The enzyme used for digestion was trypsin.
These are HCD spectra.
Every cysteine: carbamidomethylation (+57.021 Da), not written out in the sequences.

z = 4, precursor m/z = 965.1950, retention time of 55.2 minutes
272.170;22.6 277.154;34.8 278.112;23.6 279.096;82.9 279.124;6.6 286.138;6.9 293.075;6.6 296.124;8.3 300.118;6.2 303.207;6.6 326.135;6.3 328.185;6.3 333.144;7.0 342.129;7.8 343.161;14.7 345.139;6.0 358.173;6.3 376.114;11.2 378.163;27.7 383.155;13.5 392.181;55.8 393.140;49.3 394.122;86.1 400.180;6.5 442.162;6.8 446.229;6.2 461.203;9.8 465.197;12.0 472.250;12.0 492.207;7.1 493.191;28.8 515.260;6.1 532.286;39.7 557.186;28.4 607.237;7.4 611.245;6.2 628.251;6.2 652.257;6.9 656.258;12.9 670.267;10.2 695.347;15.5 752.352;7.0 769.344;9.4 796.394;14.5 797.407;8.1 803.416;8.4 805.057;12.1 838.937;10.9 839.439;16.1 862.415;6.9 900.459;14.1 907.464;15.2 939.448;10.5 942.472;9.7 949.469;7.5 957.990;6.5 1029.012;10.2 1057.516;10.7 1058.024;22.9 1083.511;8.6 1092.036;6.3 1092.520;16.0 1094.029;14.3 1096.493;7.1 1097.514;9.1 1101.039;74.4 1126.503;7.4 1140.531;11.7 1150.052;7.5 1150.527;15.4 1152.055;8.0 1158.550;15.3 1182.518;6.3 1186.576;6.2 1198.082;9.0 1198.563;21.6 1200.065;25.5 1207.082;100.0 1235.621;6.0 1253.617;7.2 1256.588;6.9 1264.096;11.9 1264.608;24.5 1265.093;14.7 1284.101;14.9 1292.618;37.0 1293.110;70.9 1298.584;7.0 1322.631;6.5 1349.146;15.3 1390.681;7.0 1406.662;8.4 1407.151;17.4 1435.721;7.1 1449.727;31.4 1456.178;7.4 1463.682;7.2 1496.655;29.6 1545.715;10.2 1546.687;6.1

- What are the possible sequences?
  IYDYDVYNDLGNPDSGENHARPVLGGSE(me)TYPYPR
How sure: high

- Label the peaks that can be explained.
  272.17 [y2 +PR] | 532.29 [y4 +PY] | 695.35 [y5 +Y] | 796.39 [y6 +T] | 939.45 [y7 +E(me)] | 1083.51 [y9 +GS] | 1140.53 [y10 +G] | 1253.62 [y11 +L] | 1449.73 [y13 +PV] | 803.42 [y14++ +R] | 838.94 [y15++ +A] | 907.46 [y16++ +H] | 1029.01 [y18++ +EN] | 1057.52 [y19++ +G] | 1101.04 [y20++ +S] | 1158.55 [y21++ +D] | 1207.08 [y22++ +P] | 805.06 [y22+++] | 1264.10 [y23++ +N] | 1292.62 [y24++ +G] | 1349.15 [y25++ +L] | 1406.66 [y26++ +D] | 1463.68 [y27++ +N] | 277.15 [b2 +IY] | 392.18 [b3 +D] | 670.27 [b5 +YD] | 769.34 [b6 +V] | 515.26 [y4-NH3] | 1235.62 [y11-H2O] | 1092.04 [y20-H2O++] | 1092.52 [y20-NH3++] | 1150.05 [y21-NH3++] | 1198.08 [y22-H2O++] | 1198.56 [y22-NH3++] | 1284.10 [y24-NH3++] | 652.26 [b5-H2O] | 278.11 [internal YN] | 279.10 [internal YD] | 286.14 [internal DLG] | 300.12 [internal PDS] | 343.16 [internal NDL] | 345.14 [internal GGSE(me)] | 358.17 [internal PYP] | 378.16 [internal YDV] | 393.14 [internal YND] | 394.12 [internal DYD] | 400.18 [internal NDLG] | 442.16 [internal YDY] | 492.21 [internal DVYN] | 493.19 [internal DYDV] | 557.19 [internal YDYD] | 839.44 [y15++ M+1] | 1058.02 [y19++ M+1] | 1264.61 [y23++ M+1] | 1293.11 [y24++ M+1]